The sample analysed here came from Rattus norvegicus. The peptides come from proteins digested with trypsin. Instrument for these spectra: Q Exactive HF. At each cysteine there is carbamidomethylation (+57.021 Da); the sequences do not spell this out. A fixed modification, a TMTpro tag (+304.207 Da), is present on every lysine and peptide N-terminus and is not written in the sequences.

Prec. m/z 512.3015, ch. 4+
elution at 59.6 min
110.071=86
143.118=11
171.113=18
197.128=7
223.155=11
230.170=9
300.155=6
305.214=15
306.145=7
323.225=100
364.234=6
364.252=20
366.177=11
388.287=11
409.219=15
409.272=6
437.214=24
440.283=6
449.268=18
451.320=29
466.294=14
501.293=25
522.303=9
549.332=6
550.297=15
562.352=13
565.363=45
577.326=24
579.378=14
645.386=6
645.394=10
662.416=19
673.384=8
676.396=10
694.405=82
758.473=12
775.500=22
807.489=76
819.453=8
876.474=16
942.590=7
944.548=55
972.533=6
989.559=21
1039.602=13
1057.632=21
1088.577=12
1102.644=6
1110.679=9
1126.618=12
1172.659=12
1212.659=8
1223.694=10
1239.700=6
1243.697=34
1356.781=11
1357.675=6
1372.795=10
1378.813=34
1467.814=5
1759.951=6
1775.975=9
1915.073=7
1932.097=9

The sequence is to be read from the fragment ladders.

Taking the precursor at m/z 512.3015 with its charge of 4+, we get a neutral mass of 2045.177 Da.

y series from the C-terminal end, starting value H2O + H+ (19.018):
y1 451.320: +432.302 = K(+304.21)
y2 565.363: +114.043 = N
y3 694.405: +129.042 = E
y4 807.489: +113.084 = L/I
y5 944.548: +137.059 = H
y6 1057.632: +113.084 = L/I
y7 1172.659: +115.027 = D
y8 1243.697: +71.038 = A
y9 1356.781: +113.084 = L/I
Mass difference, last y ion to MH+: 689.40 = a gap (residues unknown)

b series from the N-terminal end, starting value H+ (1.007):
b(n) 562.352: +561.345 = a gap that may be R + T, after taking off the terminal +304.21 (this step gives no order)
b(n) 989.559: +427.207 = a gap (residues unknown)
b(n) 1102.644: +113.085 = L/I
b(n) 1239.700: +137.056 = H

b 562.352 plus y 1356.781 differs from the neutral mass plus two protons by 128.06 = Q

What the steps support is [gap 561.345]QLADLHLENK; they leave the rest open. L stands for leucine or isoleucine, which have the same mass.

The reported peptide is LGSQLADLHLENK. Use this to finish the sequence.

561.345: [TMTpro]-LGS, 561.345 by calculation
Calculated mass 2045.177 Da; observed 2045.177 Da.

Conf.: 99%
Explained peaks: imm(H) (110.07); internal-LAD (300.16); cleaved tag (305.21); internal-LHL (364.23); internal-DLH (366.18); internal-ADLH (437.21); y_1 (451.32); b_3 (562.35); y_2 (565.36); b_4-NH3 (673.38); y_3-H2O (676.40); y_3 (694.41); y_4 (807.49); y_5 (944.55); b_7-NH3 (972.53); b_7 (989.56); y_6 (1057.63); b_8 (1102.64); y_7 (1172.66); b_9 (1239.70); y_8 (1243.70); y_9 (1356.78); y_10-NH3 (1467.81)